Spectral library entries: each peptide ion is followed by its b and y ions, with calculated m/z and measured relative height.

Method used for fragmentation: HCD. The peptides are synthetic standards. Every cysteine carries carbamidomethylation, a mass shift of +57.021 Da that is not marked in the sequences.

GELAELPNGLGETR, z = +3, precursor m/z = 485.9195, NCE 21
187.071 38 b2
300.155 32 b3
316.672 6 y6++
371.193 16 b4
405.209 9 y3
422.220 68 y8++
462.231 100 y4
478.762 52 y9++
500.235 19 b5
543.283 8 y10++
575.315 19 y5
613.319 20 b6
632.336 13 y6
746.379 10 y7
843.432 41 y8
881.436 21 b9

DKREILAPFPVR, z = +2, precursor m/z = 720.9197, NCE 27
175.119 7 y1
371.240 1 y3
599.359 4 y10++
615.361 2 y5
663.406 100 y11++
686.398 1 y6
799.482 1 y7
826.478 1 b7
912.567 1 y8
1041.609 3 y9
1070.599 2 b9
1266.720 1 b11

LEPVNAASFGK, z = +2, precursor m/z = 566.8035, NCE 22
147.113 1 y1
204.134 1 y2
243.134 18 b2
340.187 1 b3
351.203 1 y3
397.214 1 y8++
438.235 1 y4
439.255 1 b4
445.740 100 y9++
509.272 1 y5
510.261 1 y10++
553.298 1 b5
580.309 1 y6
624.335 1 b6
694.352 3 y7
793.420 1 y8
890.473 26 y9
929.473 1 b9
986.494 1 b10
1019.516 1 y10

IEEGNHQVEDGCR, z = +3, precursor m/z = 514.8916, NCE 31
175.119 23 y1
243.134 23 b2
335.150 100 y2
372.177 6 b3
392.171 22 y3
500.717 17 y8++
507.198 8 y4
586.249 14 y10++
636.241 14 y5
650.770 54 y11++
715.292 58 y12++
735.309 17 y6
863.368 14 y7

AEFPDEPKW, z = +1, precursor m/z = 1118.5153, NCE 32
201.087 13 b2
333.192 20 y2
348.155 10 b3
430.245 100 y3
559.287 9 y4
560.235 4 b5
689.278 15 b6
771.367 56 y6
918.436 28 y7

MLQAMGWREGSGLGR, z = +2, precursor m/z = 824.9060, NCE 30
175.119 88 y1
232.140 13 y2
245.132 29 b2
373.190 49 b3
402.246 10 y4
444.228 49 b4
489.278 10 y5
537.776 11 y10++
546.299 100 y6
603.296 15 y11++
638.814 28 y12++
675.342 38 y7
702.844 50 y13++
974.470 20 b8
1103.512 42 b9
1474.693 36 b14

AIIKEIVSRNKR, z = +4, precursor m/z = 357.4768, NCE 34
175.119 56 y1
185.128 12 b2
209.132 1 y3++
220.802 1 y5+++
253.824 1 y6+++
287.183 2 y4++
291.519 1 y7+++
298.213 1 b3
303.214 4 y2
330.699 25 y5++
377.232 8 y9+++
380.233 30 y6++
414.926 4 y10+++
417.257 4 y3
418.263 1 b11+++
426.307 1 b4
427.771 2 b8++
436.775 38 y7++
452.621 1 y11+++
501.296 100 y8++
555.350 3 b5
565.344 92 y9++
573.358 1 y4
621.886 10 y10++
626.890 1 b11++
660.390 1 y5
668.434 1 b6
759.458 1 y6
872.542 1 y7
1001.585 1 y8

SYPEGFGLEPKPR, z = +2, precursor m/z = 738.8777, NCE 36
175.119 6 y1
251.103 8 b2
272.172 17 y2
348.155 1 b3
398.737 3 y7++
400.267 2 y3
472.272 2 y8++
497.319 92 y4
500.782 10 y9++
565.304 7 y10++
613.830 50 y11++
626.362 24 y5
695.362 2 y12++
739.446 15 y6
796.468 69 y7
943.536 23 y8
1000.557 100 y9
1129.600 46 y10
1226.653 65 y11

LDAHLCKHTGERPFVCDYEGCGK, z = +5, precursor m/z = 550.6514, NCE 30
147.113 16 y1
204.134 26 y2
229.118 9 b2
364.165 10 y3
421.186 88 y4
437.214 10 b4
488.245 4 b8++
538.769 4 b9++
550.229 44 y5
554.944 11 b14+++
587.967 22 b15+++
631.801 5 b11++
637.942 4 y16+++
641.310 16 b16+++
679.652 100 b17+++
710.329 5 b6
713.292 15 y6
771.678 4 y19+++
837.356 9 y14++
887.880 12 y15++
1018.975 17 b17++

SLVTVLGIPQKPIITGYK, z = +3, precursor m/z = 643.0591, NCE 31
147.113 8 y1
201.123 100 b2
300.192 18 b3
310.176 4 y2
367.198 6 y3
401.239 9 b4
468.245 9 y4
500.308 2 b5
524.313 2 y9++
572.840 92 y10++
581.329 4 y5
629.382 8 y11++
657.893 20 y12++
714.435 42 y13++
763.969 18 y14++
791.466 37 y7
814.493 34 y15++
864.027 24 y16++
919.561 13 y8
920.569 7 y17++
1047.620 3 y9
1144.672 86 y10
1257.757 2 y11
1314.778 6 y12
1427.862 2 y13

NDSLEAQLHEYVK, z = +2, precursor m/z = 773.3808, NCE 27
147.113 32 y1
230.077 71 b2
246.181 15 y2
317.109 37 b3
409.245 19 y3
430.193 10 b4
494.267 9 y8++
538.287 28 y4
558.788 10 y9++
559.236 25 b5
615.330 13 y10++
630.273 10 b6
658.846 68 y11++
675.346 49 y5
716.359 16 y12++
758.332 7 b7
788.430 36 y6
871.416 13 b8
916.489 44 y7
987.526 100 y8
1008.474 10 b9
1116.568 91 y9
1137.517 19 b10
1229.652 35 y10
1300.580 14 b11
1316.684 25 y11
1399.649 24 b12

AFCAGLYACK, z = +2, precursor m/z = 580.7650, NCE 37
147.113 22 y1
219.113 31 b2
307.143 100 y2
378.181 71 y3
379.143 19 b3
471.712 2 y8++
541.244 65 y4
654.328 13 y5
711.349 64 y6
782.387 52 y7
942.417 32 y8

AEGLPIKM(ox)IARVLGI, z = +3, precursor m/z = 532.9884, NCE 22
132.102 3 y1
189.123 7 y2
201.087 25 b2
258.108 12 b3
302.207 1 y3
314.711 1 y6++
371.193 12 b4
371.253 1 y7++
428.733 2 b8++
444.770 1 y8++
468.245 1 b5
485.276 1 b9++
508.818 3 y9++
520.794 1 b10++
557.377 2 y5
565.360 1 y10++
581.329 1 b6
598.845 1 b11++
613.886 87 y11++
628.414 6 y6
648.379 2 b12++
670.428 4 y12++
698.939 100 y13++
704.921 15 b13++
709.424 1 b7
733.432 15 b14++
741.498 2 y7
763.460 7 y14++
856.460 1 b8
888.534 1 y8

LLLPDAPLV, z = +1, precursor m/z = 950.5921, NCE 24
227.175 2 b2
231.170 1 y2
328.223 16 y3
340.259 3 b3
399.260 5 y4
437.312 1 b4
514.287 1 y5
552.339 2 b5
611.340 100 y6
623.376 66 b6
720.429 4 b7
724.424 26 y7
833.513 10 b8
837.508 1 y8